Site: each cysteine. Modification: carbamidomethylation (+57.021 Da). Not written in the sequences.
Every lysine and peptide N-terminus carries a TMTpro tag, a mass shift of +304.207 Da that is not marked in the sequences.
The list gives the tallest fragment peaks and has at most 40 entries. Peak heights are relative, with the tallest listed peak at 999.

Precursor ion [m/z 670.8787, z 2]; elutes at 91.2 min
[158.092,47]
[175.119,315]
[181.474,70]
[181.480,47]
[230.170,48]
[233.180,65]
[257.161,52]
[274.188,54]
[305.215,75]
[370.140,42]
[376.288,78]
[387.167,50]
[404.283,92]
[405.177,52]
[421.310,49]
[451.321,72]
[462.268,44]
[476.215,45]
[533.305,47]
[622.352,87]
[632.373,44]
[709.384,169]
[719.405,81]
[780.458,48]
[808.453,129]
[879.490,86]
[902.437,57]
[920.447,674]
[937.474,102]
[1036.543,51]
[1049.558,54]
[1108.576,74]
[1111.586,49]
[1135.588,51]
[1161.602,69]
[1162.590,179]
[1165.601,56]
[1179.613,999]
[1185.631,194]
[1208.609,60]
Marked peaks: 158.092 is y1-17; 175.119 is y1; 257.161 is y2-17; 274.188 is y2; 305.215 is intact tag; 376.288 is a1; 387.167 is int. W[Dioxidation]SV-18; 404.283 is b1; 405.177 is int. W[Dioxidation]SV; 462.268 is y4; 476.215 is int. W[Dioxidation]SVA; 533.305 is y5; 622.352 is b2; 632.373 is y6; 709.384 is b3; 719.405 is y7; 780.458 is a4; 808.453 is b4; 879.490 is b5; 920.447 is y8-17; 937.474 is y8; 1049.558 is b7-18
Sequence: VW[Dioxidation]SVASTVR
How sure: good, 90%
Mods: dioxidation on W2 | Calculated mass: 1339.7421 Da | Matched intensity: 52% | Bonds covered: 7 of 8 | Measured neutral mass: 1339.743 Da | Residues whose order the peaks leave open: S6-T7

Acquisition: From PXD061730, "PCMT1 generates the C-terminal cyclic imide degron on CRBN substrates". Species in the dataset: Homo sapiens and Mus musculus. Experimental condition: run type: fraction series; material: hippocampus; tmt channels: wild type and Crbn knockout mice (4 each); fraction: 7. Digestion: trypsin. Mass spectrometer Orbitrap Eclipse, fragmentation HCD.